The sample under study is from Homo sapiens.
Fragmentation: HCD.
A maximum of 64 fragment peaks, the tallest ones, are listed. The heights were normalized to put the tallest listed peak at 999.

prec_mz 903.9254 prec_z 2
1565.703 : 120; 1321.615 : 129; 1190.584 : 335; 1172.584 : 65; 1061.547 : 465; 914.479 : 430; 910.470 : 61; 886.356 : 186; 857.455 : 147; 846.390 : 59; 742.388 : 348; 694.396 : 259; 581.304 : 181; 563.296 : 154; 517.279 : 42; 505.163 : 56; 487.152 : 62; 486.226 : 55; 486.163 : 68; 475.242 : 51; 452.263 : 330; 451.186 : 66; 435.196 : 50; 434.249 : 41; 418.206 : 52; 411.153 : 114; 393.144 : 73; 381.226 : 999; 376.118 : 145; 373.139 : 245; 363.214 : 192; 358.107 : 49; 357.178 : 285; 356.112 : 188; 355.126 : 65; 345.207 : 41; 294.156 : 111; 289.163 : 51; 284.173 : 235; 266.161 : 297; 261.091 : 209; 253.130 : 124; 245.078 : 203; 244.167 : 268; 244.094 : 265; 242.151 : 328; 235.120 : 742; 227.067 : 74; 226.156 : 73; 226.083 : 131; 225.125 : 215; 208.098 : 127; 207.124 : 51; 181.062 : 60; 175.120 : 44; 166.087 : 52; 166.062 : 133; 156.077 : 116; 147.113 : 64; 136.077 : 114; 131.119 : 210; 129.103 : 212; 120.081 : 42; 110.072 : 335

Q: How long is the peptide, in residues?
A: Residues: 15.

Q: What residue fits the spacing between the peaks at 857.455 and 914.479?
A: A residue mass of 57.021, that of glycine (G), matches the observed gap of 57.024.

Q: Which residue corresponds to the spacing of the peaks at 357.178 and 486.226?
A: The spacing comes out at 129.048. That corresponds to glutamate (E), residue mass 129.043.

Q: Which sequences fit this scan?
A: IQDEMEFGYIEAPHK (0.99)

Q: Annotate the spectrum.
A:
- imm H, 110.072
- imm F, 120.081
- y1-H2O, 129.103
- imm Y, 136.077
- y1, 147.113
- PH-CO internal, 207.124
- b2-NH3, 225.125
- DE-H2O internal, 227.067
- PH internal, 235.120
- b2, 242.151
- QD internal, 244.094
- DE internal, 245.078
- EM internal, 261.091
- y2-H2O, 266.161
- y2, 284.173
- QDE-H2O internal, 355.126
- b3, 357.178
- DEM-H2O internal, 358.107
- y3-H2O, 363.214
- QDE internal, 373.139
- DEM internal, 376.118
- y3, 381.226
- y4, 452.263
- b4, 486.226
- DEME internal, 505.163
- y5-H2O, 563.296
- y5, 581.304
- y6, 694.396
- y7, 857.455
- y8, 914.479
- y9, 1061.547
- y10-H2O, 1172.584
- y10, 1190.584
- y13, 1565.703

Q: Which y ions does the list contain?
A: y1, y2, y3, y4, y5, y6, y7, y8, y9, y10 and y13.

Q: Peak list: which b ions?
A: b2, b3 and b4.

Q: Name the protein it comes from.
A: Protein-arginine deiminase type-1 (PADI1, Q9ULC6), residues 350 to 364.

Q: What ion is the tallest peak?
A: m/z 381.226: y3, the last 3 residues (PHK), charge 1+.